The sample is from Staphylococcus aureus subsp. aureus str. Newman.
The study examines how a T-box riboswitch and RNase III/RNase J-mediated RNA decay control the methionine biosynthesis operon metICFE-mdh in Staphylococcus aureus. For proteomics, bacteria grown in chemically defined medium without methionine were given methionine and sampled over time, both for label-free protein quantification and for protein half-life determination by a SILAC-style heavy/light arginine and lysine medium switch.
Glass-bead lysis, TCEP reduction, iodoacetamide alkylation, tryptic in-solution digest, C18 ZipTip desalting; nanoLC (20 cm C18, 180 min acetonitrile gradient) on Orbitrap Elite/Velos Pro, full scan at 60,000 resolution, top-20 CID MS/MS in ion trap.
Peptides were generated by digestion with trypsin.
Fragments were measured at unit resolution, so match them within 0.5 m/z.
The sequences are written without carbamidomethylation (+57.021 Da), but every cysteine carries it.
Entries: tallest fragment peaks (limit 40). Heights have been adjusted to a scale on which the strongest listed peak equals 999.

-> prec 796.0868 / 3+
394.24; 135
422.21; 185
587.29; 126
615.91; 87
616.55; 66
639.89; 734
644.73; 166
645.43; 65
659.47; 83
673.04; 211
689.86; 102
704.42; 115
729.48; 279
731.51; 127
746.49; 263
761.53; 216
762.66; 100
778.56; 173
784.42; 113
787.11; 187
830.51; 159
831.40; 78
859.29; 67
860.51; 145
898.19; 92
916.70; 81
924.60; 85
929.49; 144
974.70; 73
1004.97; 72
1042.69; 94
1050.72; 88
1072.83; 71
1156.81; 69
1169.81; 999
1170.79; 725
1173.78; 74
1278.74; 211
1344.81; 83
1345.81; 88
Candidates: {"MQKVESIIIGGGPCGLSAAIEQK": 0.90}
Mods: only the fixed ones
Formula: C102H176N28O33S2
Calculated monoisotopic mass: 2385.2396 Da
Cleavages seen: 8 of 22
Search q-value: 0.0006
Source protein: Pyridine nucleotide-disulphide oxidoreductase (NWMN_1388, A0A0H3K8L5)
Protein positions: 1-23
Observed mass: 2385.239 Da
Assignments: 729.48 (y15 2+ or y7-NH3), 746.49 (y7), 673.04 (y14 2+), 644.73 (y13 2+), 929.49 (b8), 587.29 (y11 2+), 1042.69 (b9), 615.91 (y12 2+), 659.47 (y6), 1344.81 (y14), 916.70 (y9), 1173.78 (y11), 1156.81 (b11)